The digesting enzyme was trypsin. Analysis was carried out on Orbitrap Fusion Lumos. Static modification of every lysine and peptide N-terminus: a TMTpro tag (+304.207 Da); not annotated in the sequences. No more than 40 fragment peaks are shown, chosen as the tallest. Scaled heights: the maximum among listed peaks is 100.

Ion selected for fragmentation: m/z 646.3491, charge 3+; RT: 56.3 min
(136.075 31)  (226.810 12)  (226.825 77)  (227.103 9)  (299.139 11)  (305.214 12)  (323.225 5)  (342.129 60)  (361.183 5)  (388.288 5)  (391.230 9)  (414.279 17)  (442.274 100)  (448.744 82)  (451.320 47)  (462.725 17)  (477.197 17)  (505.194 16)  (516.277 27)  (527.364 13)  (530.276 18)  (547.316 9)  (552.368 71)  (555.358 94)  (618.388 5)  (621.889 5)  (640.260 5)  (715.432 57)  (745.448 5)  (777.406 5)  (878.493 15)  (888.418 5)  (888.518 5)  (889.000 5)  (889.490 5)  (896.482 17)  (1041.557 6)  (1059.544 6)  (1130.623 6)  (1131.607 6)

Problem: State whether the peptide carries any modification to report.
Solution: No modifications to list.

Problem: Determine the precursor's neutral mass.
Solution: 1936.025 Da = 3 × (m/z − 1.00728).

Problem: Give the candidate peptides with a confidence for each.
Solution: HIPEDYYYTK, 99%

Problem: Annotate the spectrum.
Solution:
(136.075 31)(immonium Y)  (226.810 12)(unassigned)  (226.825 77)(unassigned)  (227.103 9)(int(PE))  (299.139 11)(unassigned)  (305.214 12)(whole tag)  (323.225 5)(unassigned)  (342.129 60)(int(PED))  (361.183 5)(unassigned)  (388.288 5)(unassigned)  (391.230 9)(b4²⁺)  (414.279 17)(a1)  (442.274 100)(b1)  (448.744 82)(b5²⁺)  (451.320 47)(y1)  (462.725 17)(unassigned)  (477.197 17)(unassigned)  (505.194 16)(int(PEDY))  (516.277 27)(unassigned)  (527.364 13)(a2)  (530.276 18)(b6²⁺)  (547.316 9)(unassigned)  (552.368 71)(y2)  (555.358 94)(b2)  (618.388 5)(unassigned)  (621.889 5)(unassigned)  (640.260 5)(unassigned)  (715.432 57)(y3)  (745.448 5)(unassigned)  (777.406 5)(unassigned)  (878.493 15)(y4)  (888.418 5)(unassigned)  (888.518 5)(unassigned)  (889.000 5)(unassigned)  (889.490 5)(unassigned)  (896.482 17)(b5)  (1041.557 6)(y5)  (1059.544 6)(b6)  (1130.623 6)(unassigned)  (1131.607 6)(unassigned)

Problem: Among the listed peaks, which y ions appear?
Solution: y1, y2, y3, y4 and y5.

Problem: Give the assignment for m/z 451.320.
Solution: The identity of the m/z 451.320 peak is y1: the last residue (K), charge 1+.